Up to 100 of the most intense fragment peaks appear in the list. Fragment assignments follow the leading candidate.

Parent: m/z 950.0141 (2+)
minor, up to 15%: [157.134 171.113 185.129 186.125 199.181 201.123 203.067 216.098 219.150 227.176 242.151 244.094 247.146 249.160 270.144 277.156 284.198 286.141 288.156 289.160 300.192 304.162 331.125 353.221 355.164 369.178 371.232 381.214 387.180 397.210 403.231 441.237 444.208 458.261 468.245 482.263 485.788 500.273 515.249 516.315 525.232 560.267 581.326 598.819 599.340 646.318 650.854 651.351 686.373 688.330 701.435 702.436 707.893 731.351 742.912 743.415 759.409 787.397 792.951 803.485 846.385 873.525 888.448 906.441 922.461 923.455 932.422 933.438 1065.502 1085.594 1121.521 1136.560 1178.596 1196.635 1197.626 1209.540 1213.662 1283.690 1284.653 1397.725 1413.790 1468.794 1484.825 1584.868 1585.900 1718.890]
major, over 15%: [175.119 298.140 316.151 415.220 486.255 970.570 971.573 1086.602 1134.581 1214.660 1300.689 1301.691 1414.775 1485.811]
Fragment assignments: {"175.119": "y1 +R", "304.162": "y2 +E", "403.231": "y3 +V", "516.315": "y4 +I", "701.435": "y5 +K[+57.0215]", "873.525": "y7 +AT", "970.570": "y8 +P", "485.788": "y8^2", "1085.594": "y9 +D", "1213.662": "y10 +Q", "1300.689": "y11 +S", "650.854": "y11^2", "1484.825": "y13 +AI", "742.912": "y13^2", "203.067": "b2 +DS", "316.151": "b3 +L", "415.220": "b4 +V", "486.255": "b5 +A", "599.340": "b6 +I", "686.373": "b7 +S", "1196.635": "y10-17", "598.819": "y10-17^2", "298.140": "b3-18", "397.210": "b4-18", "468.245": "b5-18", "581.326": "b6-18", "288.156": "a3", "458.261": "a5", "157.134": "int(AI-28)", "171.113": "int(VA)", "185.129": "int(AI)", "201.123": "int(SL)", "216.098": "int(SQ)", "244.094": "int(QD)", "270.144": "int(PAT)", "284.198": "int(LVA)", "300.192": "int(SLV)", "331.125": "int(SQD)", "371.232": "int(SLVA)", "444.208": "int(ISQD)"}
Rank 1: DSLVAISQDPATK[+57.0215]IVER - 90%
Formula: C81H139N23O29
Precursor error: +1.4 ppm
Intensity explained: 46%
Bond coverage: 14 of 16
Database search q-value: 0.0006
Measured neutral mass: 1898.014 Da

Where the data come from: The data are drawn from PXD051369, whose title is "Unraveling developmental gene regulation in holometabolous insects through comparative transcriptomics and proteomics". The sample derives from Bombyx mori. Experimental condition: material: whole animal; time: egg, freshly laid (white); stage: egg. The proteins were cleaved with trypsin. Instrument: Orbitrap Exploris 480; fragmentation: HCD.